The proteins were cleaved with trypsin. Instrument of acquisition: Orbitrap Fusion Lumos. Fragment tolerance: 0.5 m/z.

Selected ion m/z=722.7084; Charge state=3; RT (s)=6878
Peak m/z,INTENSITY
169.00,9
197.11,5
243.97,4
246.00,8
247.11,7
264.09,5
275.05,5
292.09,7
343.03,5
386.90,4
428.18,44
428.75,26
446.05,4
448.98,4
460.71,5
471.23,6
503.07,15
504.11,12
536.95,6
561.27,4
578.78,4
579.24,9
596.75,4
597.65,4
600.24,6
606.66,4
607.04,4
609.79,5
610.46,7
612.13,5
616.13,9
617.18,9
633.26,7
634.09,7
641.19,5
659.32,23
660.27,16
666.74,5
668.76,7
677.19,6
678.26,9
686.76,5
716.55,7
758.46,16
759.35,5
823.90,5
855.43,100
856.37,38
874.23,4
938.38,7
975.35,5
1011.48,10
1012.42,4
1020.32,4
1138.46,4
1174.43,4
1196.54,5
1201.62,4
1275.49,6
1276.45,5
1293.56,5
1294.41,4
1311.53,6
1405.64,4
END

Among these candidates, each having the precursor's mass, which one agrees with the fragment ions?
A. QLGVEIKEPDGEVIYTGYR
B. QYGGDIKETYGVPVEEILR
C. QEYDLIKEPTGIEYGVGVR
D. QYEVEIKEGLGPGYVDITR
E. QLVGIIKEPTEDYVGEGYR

Select B (QYGGDIKETYGVPVEEILR). b and y ions matched in the spectrum: 3 for A, 14 for B, 6 for C, 8 for D and 0 for E.

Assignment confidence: 99%
What each peak is: {"264.09": "a2", "275.05": "b2-NH3", "292.09": "b2", "428.18": "y7++", "503.07": "b5-H2O", "579.24": "y10-NH3++ or y10-H2O++", "616.13": "b6-H2O", "617.18": "b6-NH3", "659.32": "y5", "758.46": "y6", "759.35": "y6 isotope", "855.43": "y7", "856.37": "y7 isotope", "975.35": "b9-NH3", "1011.48": "y9", "1012.42": "y9 isotope", "1138.46": "b10-NH3", "1275.49": "y11", "1276.45": "y11 isotope", "1293.56": "b12-H2O", "1294.41": "b12-H2O isotope", "1311.53": "b12"}